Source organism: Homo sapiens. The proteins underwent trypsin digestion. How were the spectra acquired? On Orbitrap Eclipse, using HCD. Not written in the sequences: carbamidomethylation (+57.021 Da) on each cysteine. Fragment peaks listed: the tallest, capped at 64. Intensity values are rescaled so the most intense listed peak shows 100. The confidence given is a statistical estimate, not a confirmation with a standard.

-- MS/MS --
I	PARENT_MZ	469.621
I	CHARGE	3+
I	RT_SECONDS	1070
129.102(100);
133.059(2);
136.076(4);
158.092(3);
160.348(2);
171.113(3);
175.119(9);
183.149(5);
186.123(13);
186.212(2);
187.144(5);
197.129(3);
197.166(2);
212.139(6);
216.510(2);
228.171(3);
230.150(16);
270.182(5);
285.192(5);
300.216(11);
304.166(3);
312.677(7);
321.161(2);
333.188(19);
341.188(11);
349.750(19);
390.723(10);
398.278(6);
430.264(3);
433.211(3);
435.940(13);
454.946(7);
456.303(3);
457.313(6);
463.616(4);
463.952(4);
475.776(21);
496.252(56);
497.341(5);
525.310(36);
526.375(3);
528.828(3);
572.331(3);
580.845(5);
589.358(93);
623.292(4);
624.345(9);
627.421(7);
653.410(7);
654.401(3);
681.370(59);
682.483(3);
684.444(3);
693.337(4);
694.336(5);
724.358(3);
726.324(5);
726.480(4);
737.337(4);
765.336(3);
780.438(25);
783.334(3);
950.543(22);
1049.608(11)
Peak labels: 589.36 = y11^2+, 681.37 = y6, 496.25 = y4, 525.31 = y10^2+, 780.44 = y7, 950.54 = y9, 475.78 = y9^2+, 333.19 = y3, 230.15 = b2, 435.94 = y12^3+, 186.12 = int. GK, 1049.61 = y10, 341.19 = y6^2+, 390.72 = y7^2+, 175.12 = y1, 624.35 = y5, 627.42 = b6, 312.68 = y5^2+, 653.41 = y12^2+, 212.14 = b2-18, 457.31 = b4, 398.28 = int. KVGI, 270.18 = int. VGI, 580.85 = y11-17^2+, 285.19 = int. KVG, 463.95 = precursor-18^3+ isotope, 463.62 = precursor-18^3+, 136.08 = imm. Y, 528.83 = b10-18^2+, 304.17 = y5-17^2+, 456.30 = b9^2+, 228.17 = int. KV, 171.11 = b3-17^2+, 158.09 = y1-17
ID: TKKVGIVGKYGTR, almost certain
Modified residues: none | Chemical formula: C63H111N19O17 | Matched intensity: 69% | Bond coverage: 10 of 12 | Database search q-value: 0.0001 | Protein: Large ribosomal subunit protein eL43 (RPL37A, P61513) | Organism: Homo sapiens